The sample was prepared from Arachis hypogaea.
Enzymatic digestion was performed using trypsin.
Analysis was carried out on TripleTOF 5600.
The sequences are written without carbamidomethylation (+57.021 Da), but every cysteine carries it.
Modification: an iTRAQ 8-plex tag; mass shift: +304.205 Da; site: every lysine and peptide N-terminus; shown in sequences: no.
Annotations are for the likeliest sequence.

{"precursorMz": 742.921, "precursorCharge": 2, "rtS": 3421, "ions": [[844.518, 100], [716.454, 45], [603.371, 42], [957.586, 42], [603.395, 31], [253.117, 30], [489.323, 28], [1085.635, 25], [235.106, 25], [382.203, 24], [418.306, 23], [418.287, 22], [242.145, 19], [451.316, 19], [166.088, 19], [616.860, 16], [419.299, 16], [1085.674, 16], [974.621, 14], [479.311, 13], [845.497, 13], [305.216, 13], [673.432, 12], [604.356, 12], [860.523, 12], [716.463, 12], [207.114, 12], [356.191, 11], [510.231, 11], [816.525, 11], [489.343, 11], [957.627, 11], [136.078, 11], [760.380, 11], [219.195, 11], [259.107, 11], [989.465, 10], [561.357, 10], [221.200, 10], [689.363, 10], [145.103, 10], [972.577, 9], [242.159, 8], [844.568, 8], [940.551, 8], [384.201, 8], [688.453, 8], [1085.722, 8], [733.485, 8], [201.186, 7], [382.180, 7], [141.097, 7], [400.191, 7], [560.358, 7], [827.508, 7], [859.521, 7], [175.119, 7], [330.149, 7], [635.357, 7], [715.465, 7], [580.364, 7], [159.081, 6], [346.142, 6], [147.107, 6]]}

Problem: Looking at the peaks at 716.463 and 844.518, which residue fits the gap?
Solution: The separation is 128.055, consistent with glutamine (Q) at residue mass 128.059.

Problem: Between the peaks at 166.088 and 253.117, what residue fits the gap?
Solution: Gap of 87.029 observed, consistent with residue mass 87.032 for serine (S).

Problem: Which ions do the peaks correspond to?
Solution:
y1 +F	166.088
y2 +S	253.117
y3 +F	400.191
b2 +LA	489.343
b3 +N	603.371
b4 +L	716.463
b5 +Q	844.518
b6 +I	957.586
b7 +Q	1085.674
y2-H2O	235.106
y3-H2O	382.180
y4-H2O	510.231
b5-NH3	827.508
a5	816.525
internal NLQ	356.191
intact tag	305.216

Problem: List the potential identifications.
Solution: LANLQIQFSF, probability 99%

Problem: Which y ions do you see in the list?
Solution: y1, y2 and y3.

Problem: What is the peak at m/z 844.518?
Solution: m/z 844.518 is due to b5, that is, the first 5 residues (LANLQ), charge 1+.

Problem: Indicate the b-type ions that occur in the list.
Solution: b2, b3, b4, b5, b6 and b7.

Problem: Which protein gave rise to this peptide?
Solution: Legume lectin domain-containing protein (Ahy_A09g041451, A0A445BCT0), residues 87 to 96.